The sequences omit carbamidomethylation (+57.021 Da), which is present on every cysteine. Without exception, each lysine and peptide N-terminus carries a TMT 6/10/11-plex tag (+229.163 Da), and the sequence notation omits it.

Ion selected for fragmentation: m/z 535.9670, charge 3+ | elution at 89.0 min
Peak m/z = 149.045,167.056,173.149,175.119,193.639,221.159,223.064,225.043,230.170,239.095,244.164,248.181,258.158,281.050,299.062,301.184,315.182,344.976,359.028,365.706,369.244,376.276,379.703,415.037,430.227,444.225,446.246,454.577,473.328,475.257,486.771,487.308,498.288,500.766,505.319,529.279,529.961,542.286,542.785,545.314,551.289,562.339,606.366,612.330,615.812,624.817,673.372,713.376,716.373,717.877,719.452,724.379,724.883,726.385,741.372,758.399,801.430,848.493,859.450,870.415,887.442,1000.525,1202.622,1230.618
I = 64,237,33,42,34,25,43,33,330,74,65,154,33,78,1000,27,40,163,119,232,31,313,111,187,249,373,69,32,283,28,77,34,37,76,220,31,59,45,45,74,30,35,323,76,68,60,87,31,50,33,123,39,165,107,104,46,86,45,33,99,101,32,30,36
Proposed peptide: RENEELTEK
Confidence: very strong
PTMs: only the fixed ones
Calculated mass: 1604.8775 Da
Error: +1.0 ppm
Protein: Rho-associated protein kinase 1 (ROCK1, Q13464)
Species: Homo sapiens
Observed mass: 1604.879 Da
Stretches of unproven order: none
Matched peaks: {"444.225": "b5++", "230.170": "tag ion", "606.366": "y3", "376.276": "y1", "505.319": "y2", "719.452": "y4", "379.703": "b4++", "741.372": "b4-NH3", "887.442": "b5", "870.415": "b5-NH3", "612.330": "b3-NH3", "500.766": "b6++", "615.812": "b8++", "529.961": "prec-H2O+++", "758.399": "b4", "542.785": "b7-H2O++ isotope", "542.286": "b7-H2O++", "848.493": "y5", "315.182": "b3++", "498.288": "b2-NH3", "1230.618": "b8", "193.639": "b1++", "487.308": "y2-H2O", "859.450": "a5", "258.158": "b2++", "1000.525": "b6", "1202.622": "a8", "551.289": "b7++"}

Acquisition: Sample: Homo sapiens. Experimental condition: material: lung tissue; clinical group: never-smoker lung adenocarcinoma without EGFR or ALK alteration; extract: tryptic peptides, high-pH reversed-phase fraction, global proteome; fraction: 9. Digested with trypsin. Instrument: Q Exactive; fragmentation: HCD.